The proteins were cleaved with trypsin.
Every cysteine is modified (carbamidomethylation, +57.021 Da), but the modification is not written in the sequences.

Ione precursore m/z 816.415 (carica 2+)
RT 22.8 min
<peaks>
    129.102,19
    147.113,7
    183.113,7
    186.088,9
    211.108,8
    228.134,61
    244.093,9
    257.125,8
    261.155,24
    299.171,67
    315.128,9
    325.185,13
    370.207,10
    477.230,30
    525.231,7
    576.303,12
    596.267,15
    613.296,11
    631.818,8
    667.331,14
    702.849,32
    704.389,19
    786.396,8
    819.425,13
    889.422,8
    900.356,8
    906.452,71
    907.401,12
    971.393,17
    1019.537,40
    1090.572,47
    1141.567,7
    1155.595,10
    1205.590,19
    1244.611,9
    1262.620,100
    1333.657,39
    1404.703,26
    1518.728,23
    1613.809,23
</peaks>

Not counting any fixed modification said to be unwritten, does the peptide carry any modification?
Modifications to report: none.

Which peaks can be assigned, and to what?
147.113 [y1], 261.155 [y2], 477.230 [y4], 576.303 [y5], 704.389 [y6], 819.425 [y7], 906.452 [y8], 1019.537 [y9], 1090.572 [y10], 1205.590 [y11], 1262.620 [y12], 631.818 [y12++], 1333.657 [y13], 667.331 [y13++], 1404.703 [y14], 702.849 [y14++], 1518.728 [y15], 228.134 [b2], 299.171 [b3], 370.207 [b4], 613.296 [b7], 1155.595 [b12], 129.102 [y1-H2O], 889.422 [y8-NH3], 1244.611 [y12-H2O], 211.108 [b2-NH3], 525.231 [b6-NH3], 596.267 [b7-NH3], 186.088 [NA internal], 244.093 [EN internal], 257.125 [NAA internal], 315.128 [AAGD internal]

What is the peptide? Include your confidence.
- LNAAGDAISDKVSENK [0.99]